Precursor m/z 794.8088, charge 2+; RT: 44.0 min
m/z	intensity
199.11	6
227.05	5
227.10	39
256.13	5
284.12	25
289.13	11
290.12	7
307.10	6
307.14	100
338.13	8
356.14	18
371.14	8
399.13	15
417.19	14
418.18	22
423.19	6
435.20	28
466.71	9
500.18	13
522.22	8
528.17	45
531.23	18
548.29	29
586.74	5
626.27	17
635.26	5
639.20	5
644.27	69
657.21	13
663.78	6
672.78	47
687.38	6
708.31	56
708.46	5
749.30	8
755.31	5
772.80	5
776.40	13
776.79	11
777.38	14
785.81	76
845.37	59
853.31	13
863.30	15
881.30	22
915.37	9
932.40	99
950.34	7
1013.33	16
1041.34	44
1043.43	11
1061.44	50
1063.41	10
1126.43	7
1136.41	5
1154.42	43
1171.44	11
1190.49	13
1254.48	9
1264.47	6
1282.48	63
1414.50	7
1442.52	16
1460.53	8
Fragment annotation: 307.14 y2 +C(+57.02)K; 435.20 y3 +Q; 548.29 y4 +L; 708.31 y5 +C(+57.02); 845.37 y6 +H; 423.19 y6 2+; 932.40 y7 +S; 466.71 y7 2+; 1061.44 y8 +E; 531.23 y8 2+; 1190.49 y9 +E; 644.27 y10 2+ +P; 672.78 y11 2+ +G; 399.13 b4; 528.17 b5 +E; 657.21 b6 +E; 881.30 b8 +SH; 1041.34 b9 +C(+57.02); 1154.42 b10 +L; 1282.48 b11 +Q; 1442.52 b12 +C(+57.02); 289.13 y2-H2O; 290.12 y2-NH3; 417.19 y3-H2O; 418.18 y3-NH3; 915.37 y7-NH3; 1043.43 y8-H2O; 522.22 y8-H2O 2+; 586.74 y9-H2O 2+; 635.26 y10-H2O 2+; 663.78 y11-H2O 2+; 227.05 b2-H2O; 639.20 b6-H2O; 863.30 b8-H2O; 1136.41 b10-H2O; 1264.47 b11-H2O; 371.14 a4; 500.18 a5; 853.31 a8; 1126.43 a10; 1254.48 a11; 785.81 precursor-H2O 2+; 199.11 int(PE-CO); 227.10 int(PE); 256.13 int(TGP); 284.12 int(GPE); 338.13 int(PEE-H2O); 356.14 int(PEE)
Leading candidate: C(+39.99)TGPEESHC(+57.02)LQC(+57.02)K 75% or another sequence or form 25%
Neutral mass: 1587.603 Da

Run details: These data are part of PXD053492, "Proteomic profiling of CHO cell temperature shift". Organism(s): Cricetulus griseus. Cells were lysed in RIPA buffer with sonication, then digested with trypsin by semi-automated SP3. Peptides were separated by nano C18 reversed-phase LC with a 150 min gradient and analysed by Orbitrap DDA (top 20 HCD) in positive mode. The proteins underwent trypsin digestion. Tandem mass spectra were obtained on Orbitrap Eclipse by means of HCD fragmentation.